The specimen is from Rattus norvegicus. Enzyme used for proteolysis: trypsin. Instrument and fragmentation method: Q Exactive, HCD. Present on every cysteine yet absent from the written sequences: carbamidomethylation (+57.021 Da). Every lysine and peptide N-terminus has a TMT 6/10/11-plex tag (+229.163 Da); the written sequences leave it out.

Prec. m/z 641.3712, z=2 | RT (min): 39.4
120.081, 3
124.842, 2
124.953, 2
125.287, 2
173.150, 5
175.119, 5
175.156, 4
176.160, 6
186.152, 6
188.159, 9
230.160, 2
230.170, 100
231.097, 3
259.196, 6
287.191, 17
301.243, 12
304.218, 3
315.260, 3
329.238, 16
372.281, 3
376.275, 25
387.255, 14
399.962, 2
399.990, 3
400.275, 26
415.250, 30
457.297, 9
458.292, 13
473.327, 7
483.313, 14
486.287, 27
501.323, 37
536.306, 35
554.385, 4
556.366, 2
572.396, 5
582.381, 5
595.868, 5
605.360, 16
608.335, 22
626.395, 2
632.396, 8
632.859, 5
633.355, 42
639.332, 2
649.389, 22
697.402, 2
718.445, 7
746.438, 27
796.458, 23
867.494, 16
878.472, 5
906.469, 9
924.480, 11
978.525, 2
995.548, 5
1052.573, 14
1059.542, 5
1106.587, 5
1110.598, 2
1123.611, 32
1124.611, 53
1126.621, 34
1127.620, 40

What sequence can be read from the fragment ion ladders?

Neutral precursor mass: 1280.728 Da, from m/z 641.3712 at charge 2+.

y series, read from the C-terminus, beginning at water plus a proton (19.018):
y1 376.275: +357.257 = K(+229.16)
y2 536.306: +160.031 = C(+57.02)
y3 649.389: +113.083 = L/I
y4 796.458: +147.069 = F
y5 867.494: +71.036 = A
y6 995.548: +128.054 = Q
Difference between MH+ and the last y ion: 286.19 = G with the terminal +229.16

Series: b; read from: N-terminus; start: a proton (1.007):
b1 287.191: +286.184 = G with the terminal +229.16
b2 415.250: +128.059 = Q
b3 486.287: +71.037 = A
b4 633.355: +147.068 = F
b5 746.438: +113.083 = L/I
b6 906.469: +160.031 = C(+57.02)
MH+ minus water minus the last b ion: 357.26 = K(+229.16)

Assigned peptide GQAFLCK, theoretical mass 1280.732 Da. The mass differences alone cannot distinguish L from I.

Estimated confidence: 0.99
Ions assigned: [(120.081, "imm F"), (230.170, "cleaved tag"), (259.196, "a1"), (287.191, "b1"), (376.275, "y1"), (387.255, "a2"), (415.250, "b2"), (458.292, "a3"), (486.287, "b3"), (536.306, "y2"), (605.360, "a4"), (632.859, "precursor-NH3^2+"), (633.355, "b4"), (649.389, "y3"), (718.445, "a5"), (746.438, "b5"), (796.458, "y4"), (867.494, "y5"), (878.472, "a6"), (906.469, "b6"), (978.525, "y6-NH3"), (995.548, "y6")]